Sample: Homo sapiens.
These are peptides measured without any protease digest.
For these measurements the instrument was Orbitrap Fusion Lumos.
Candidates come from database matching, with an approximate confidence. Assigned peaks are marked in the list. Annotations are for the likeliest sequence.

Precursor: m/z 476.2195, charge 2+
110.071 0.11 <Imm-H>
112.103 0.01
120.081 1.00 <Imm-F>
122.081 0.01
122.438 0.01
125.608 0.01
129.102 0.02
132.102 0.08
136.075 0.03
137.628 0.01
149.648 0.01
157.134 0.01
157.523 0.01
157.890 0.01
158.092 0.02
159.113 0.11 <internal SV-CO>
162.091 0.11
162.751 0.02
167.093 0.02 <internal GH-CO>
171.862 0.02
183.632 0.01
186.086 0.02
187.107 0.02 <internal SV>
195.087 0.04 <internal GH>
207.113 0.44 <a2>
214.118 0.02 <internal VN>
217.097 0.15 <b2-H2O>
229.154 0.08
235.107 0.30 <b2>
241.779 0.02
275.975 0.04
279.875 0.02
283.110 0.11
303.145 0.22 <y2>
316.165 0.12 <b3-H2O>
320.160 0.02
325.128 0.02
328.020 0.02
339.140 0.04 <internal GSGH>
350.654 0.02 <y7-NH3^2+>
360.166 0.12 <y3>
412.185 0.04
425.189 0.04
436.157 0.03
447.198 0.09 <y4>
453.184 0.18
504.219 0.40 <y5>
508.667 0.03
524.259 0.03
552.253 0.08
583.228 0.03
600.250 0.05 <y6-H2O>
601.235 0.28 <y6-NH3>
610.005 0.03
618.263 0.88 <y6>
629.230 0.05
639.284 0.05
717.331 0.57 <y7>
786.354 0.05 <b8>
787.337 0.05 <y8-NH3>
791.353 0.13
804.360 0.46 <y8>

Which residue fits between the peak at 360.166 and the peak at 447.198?
Measured gap 87.032 versus residue mass 87.032: a match to serine (S).

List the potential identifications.
FSVNGSGHF
ID confidence: high

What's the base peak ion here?
For m/z 120.081, the assignment is Imm-F: the immonium ion of phenylalanine.

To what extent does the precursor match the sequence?
The deviation from the calculated m/z of 476.2196 is -0.2 ppm.

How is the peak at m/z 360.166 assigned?
Identity of m/z 360.166: y3 - the last 3 residues (GHF), charge 1+.